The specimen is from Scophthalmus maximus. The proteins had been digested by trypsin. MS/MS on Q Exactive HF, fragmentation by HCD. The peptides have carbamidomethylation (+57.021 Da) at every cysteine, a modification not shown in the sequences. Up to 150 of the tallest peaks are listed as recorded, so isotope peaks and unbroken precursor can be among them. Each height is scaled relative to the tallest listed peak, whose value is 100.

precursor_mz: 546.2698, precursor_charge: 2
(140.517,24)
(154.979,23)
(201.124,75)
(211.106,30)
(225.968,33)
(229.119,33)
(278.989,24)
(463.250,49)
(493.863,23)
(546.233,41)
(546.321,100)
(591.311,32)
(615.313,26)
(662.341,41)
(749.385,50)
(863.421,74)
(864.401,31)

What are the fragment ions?
201.124 [a2], 211.106 [b2-H2O], 229.119 [b2], 463.250 [y5], 591.311 [y6], 662.341 [y7], 749.385 [y8], 863.421 [y9]

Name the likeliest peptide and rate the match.
EVNSAQTGSAK [high]

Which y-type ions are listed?
y5, y6, y7, y8 and y9.